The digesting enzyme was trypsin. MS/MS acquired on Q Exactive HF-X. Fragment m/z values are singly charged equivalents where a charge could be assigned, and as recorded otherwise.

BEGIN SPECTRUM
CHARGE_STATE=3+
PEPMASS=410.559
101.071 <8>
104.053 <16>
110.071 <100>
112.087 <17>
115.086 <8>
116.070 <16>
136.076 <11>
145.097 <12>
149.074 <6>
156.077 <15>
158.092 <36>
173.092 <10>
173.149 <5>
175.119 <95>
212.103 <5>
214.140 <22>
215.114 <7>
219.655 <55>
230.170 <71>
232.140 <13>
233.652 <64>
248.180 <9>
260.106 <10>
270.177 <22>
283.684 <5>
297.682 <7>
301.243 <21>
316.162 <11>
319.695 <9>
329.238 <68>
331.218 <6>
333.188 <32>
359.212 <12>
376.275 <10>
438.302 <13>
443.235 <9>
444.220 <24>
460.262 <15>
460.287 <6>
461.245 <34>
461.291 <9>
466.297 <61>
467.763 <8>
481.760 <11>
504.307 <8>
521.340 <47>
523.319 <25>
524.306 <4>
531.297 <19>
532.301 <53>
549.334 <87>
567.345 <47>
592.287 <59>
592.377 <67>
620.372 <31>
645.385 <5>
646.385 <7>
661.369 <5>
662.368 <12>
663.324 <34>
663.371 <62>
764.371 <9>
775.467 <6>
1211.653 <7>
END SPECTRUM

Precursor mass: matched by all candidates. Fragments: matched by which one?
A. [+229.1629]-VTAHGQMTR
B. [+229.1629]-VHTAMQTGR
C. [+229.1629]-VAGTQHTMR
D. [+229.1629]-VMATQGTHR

Candidate B, [+229.1629]-VHTAMQTGR. b and y ion matches: 4 for A, 12 for B, 2 for C and 3 for D.

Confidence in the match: confident
Peak assignments: {"175.119": "y1+", "232.140": "y2+", "333.188": "y3+", "461.245": "y4+", "592.287": "y5+", "663.324": "y6+", "764.371": "y7+", "329.238": "b1+", "466.297": "b2+", "233.652": "b2++", "567.345": "b3+", "319.695": "b4++", "158.092": "y1-NH3+", "215.114": "y2-NH3+", "316.162": "y3-NH3+", "443.235": "y4-H2O+", "444.220": "y4-NH3+", "549.334": "b3-H2O+", "620.372": "b4-H2O+", "301.243": "a1+", "438.302": "a2+", "145.097": "int TA-CO", "173.092": "int TA", "260.106": "int MQ", "101.071": "immonium Q", "104.053": "immonium M", "110.071": "immonium H", "112.087": "immonium R-NH3", "230.170": "tag ion"}